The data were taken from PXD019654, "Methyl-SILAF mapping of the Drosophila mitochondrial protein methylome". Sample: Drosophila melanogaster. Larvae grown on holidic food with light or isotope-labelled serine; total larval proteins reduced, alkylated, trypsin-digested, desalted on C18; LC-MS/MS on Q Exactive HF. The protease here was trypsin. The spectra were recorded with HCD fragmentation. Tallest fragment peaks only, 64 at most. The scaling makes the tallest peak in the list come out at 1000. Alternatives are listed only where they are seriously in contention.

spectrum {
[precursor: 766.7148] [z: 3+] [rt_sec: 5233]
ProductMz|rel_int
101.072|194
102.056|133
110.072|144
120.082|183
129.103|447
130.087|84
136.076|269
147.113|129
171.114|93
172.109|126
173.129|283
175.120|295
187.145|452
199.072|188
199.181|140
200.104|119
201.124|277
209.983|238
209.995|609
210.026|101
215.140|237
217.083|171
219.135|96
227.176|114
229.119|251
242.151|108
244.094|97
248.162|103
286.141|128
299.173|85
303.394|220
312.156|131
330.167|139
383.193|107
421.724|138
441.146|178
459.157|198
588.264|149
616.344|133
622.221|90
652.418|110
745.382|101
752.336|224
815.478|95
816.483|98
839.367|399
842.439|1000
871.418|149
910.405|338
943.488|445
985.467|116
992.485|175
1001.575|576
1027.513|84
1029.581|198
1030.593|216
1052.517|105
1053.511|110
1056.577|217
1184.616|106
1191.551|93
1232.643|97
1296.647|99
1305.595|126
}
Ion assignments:
175.120,y1
616.344,y5
745.382,y6
842.439,y7
421.724,y7++
943.488,y8
1056.577,y9
588.264,b6
871.418,b9
985.467,b10
1296.647,y11-NH3
1053.511,b20-H2O++
101.072,imm Q
102.056,imm E
Proposed peptide: DGSAKEPSVNEQLTPEEALQR, near certain
Chemical formula: C95H156N28O38
Error: +3.9 ppm
Matched intensity: 26%
Bonds covered: 9 of 20
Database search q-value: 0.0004
Stretches of unproven order: D1-E6, P7-V9, E11-Q12, E17-Q20